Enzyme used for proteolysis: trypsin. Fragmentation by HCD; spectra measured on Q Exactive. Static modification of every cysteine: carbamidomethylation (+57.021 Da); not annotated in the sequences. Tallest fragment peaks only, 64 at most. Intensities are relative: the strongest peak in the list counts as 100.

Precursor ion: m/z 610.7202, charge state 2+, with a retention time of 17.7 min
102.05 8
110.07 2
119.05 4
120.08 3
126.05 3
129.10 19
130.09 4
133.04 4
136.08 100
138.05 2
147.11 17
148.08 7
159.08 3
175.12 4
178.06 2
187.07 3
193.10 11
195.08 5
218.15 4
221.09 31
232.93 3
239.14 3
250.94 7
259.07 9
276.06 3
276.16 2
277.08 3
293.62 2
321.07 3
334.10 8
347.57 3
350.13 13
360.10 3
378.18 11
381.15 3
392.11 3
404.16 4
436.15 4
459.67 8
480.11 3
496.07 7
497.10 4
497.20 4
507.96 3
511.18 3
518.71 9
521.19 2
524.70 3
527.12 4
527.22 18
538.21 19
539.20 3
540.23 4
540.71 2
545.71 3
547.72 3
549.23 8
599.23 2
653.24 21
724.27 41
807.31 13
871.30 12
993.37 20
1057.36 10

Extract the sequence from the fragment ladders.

Precursor m/z = 610.7202, charge = 2+, neutral mass = 1219.426 Da.

y series from the C-terminal end, starting value H2O + H+ (19.018):
y1 147.11: +128.09 = K
y2 218.15: +71.04 = A
y3 378.18: +160.03 = C(+57.02)
y4 538.21: +160.03 = C(+57.02)
y5 653.24: +115.03 = D
y6 724.27: +71.03 = A
y7 871.30: +147.03 = M(+15.99)
y 1057.36: +186.06 = possibly W, or A + D, or E + G
Spacing between the final y ion and MH+: 163.07 = Y

Stepping through the b ions from the N-terminus, beginning from a proton (1.007):
b2 221.09: +220.08 = possibly G + Y
b3 350.13: +129.04 = E

Between the cleavages of b 221.09 and y 1057.36, by the precursor mass: 57.01 = G

Spectrum assigned to YGEM[Oxidation]ADCCAK (calc. 1219.431 Da).

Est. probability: 99%
What each peak is:
147.11	y1
218.15	y2
378.18	y3
538.21	y4
653.24	y5
724.27	y6
871.30	y7
436.15	y7^2+
1057.36	y9
221.09	b2
350.13	b3
129.10	y1-H2O
130.09	y1-NH3
807.31	y7-CH4SO
404.16	y7-CH4SO^2+
993.37	y9-CH4SO
193.10	a2
159.08	GE-CO internal
187.07	GE internal
259.07	EM[Oxidation]-H2O internal
276.06	DC internal
277.08	EM[Oxidation] internal
321.07	CC internal
334.10	GEM[Oxidation] internal
392.11	CCA internal
102.05	imm E
133.04	imm C(cam)
136.08	imm Y